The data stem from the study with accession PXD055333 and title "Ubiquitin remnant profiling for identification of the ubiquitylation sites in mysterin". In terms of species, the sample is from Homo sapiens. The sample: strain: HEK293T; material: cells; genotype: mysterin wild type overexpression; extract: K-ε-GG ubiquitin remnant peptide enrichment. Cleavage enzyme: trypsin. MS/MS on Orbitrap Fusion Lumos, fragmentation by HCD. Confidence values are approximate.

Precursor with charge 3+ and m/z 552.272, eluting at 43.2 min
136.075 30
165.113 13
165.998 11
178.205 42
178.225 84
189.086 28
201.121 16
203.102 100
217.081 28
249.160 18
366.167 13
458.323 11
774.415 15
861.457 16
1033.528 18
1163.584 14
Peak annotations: y6 at 774.415, y7 at 861.457, y9 at 1033.528, b2 at 217.081, a2 at 189.086, Y immonium at 136.075
Likeliest peptide: SEYIETASGNK(gg)VSR (prob. 0.90)
Mods: a diglycine remnant of ubiquitin on K11
Monoisotopic mass: 1653.7958 Da
Explained intensity: 30%
Bonds covered: 4 of 13